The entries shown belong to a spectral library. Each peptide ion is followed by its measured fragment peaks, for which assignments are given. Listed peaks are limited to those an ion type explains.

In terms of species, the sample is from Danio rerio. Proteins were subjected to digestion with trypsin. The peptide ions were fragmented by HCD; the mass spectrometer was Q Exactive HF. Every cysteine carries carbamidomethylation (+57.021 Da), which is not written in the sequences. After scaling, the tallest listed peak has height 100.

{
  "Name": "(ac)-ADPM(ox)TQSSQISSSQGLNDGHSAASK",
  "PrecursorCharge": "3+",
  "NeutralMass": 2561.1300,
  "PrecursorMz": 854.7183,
  "mass": [234.144, 245.095, 303.129, 305.182, 326.135, 328.131, 329.170, 346.144, 376.220, 443.705, 463.252, 473.176, 474.205, 500.242, 528.757, 561.237, 584.279, 636.300, 657.333, 679.822, 723.332, 772.354, 778.692, 779.881, 817.035, 886.404, 887.423, 930.940, 986.458, 994.970, 999.495, 1045.489, 1056.508, 1159.033, 1167.539, 1184.567, 1271.597, 1358.630, 1445.668],
  "i": [15, 40, 5, 12, 8, 5, 5, 12, 8, 6, 18, 5, 17, 5, 11, 6, 6, 11, 17, 5, 15, 9, 100, 11, 8, 26, 22, 37, 15, 11, 6, 30, 31, 5, 11, 6, 8, 6, 14],
  "assignment": ["y(2)", "PM(ox) internal", "QSS internal", "y(3)", "b(3)", "PM(ox)T-H2O internal", "y(7)^2", "PM(ox)T internal", "y(4)", "y(9)^2", "y(5)", "b(4)", "PM(ox)TQ internal", "y(10)^2", "y(11)^2", "PM(ox)TQS internal", "y(12)-NH3^2", "y(13)^2", "y(7)", "y(14)^2", "y(15)^2", "y(8)", "y(23)^3", "y(16)^2", "y(24)^3", "y(9)", "y(18)^2", "y(19)^2", "y(20)-NH3^2", "y(20)^2", "y(10)", "y(21)^2", "y(11)", "y(23)-NH3^2", "y(23)^2", "y(12)", "y(13)", "y(14)", "y(15)"]
}
Probability: 0.99

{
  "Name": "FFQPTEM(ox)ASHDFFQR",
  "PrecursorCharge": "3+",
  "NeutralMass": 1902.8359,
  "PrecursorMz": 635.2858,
  "mass": [175.119, 267.149, 295.144, 423.203, 425.201, 450.244, 494.554, 577.762, 597.311, 610.283, 642.273, 660.803, 692.802, 709.330, 712.343, 732.318, 732.816, 741.329, 796.353, 796.845, 849.401, 936.434, 1007.468],
  "i": [8, 75, 25, 13, 5, 9, 7, 11, 26, 7, 8, 8, 11, 48, 15, 8, 8, 100, 14, 29, 17, 20, 13],
  "assignment": ["y(1)", "a(2)", "b(2)", "b(3)", "y(6)^2", "y(3)", "y(12)^3", "y(9)^2", "y(4)", "y(10)-CH4SO^2", "y(10)^2", "y(11)-CH4SO^2", "y(11)^2", "y(12)-CH4SO^2", "y(5)", "y(12)-H2O^2", "y(12)-NH3^2", "y(12)^2", "y(13)-H2O^2", "y(13)-NH3^2", "y(6)", "y(7)", "y(8)"]
}
Probability: 0.99